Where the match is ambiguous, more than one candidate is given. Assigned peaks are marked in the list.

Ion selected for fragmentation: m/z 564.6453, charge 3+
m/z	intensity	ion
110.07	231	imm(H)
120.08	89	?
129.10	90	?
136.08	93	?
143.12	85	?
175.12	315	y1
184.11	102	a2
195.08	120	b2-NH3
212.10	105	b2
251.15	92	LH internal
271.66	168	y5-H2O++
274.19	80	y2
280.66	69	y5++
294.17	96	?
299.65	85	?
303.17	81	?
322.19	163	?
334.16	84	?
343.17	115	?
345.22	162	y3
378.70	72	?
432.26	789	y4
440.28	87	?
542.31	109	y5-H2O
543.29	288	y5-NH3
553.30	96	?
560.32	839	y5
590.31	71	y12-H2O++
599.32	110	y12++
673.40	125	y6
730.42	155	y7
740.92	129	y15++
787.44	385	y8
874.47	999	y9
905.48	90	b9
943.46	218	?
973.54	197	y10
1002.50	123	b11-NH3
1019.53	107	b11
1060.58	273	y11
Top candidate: NPGILHSVSGGLQSAVR, probability 99%
Mods: none
Theoretical neutral mass: 1690.9115 Da
Share of listed intensity explained: 81%
From protein: Proto-oncogene Wnt-1 (WNT1, P04628)
Position in protein: 75-91
Organism: Homo sapiens
Precursor neutral mass: 1690.914 Da
Residues the ladder does not order: N1-P2, G3-L5

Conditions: The biological source of the sample is Homo sapiens. Fragmented by HCD.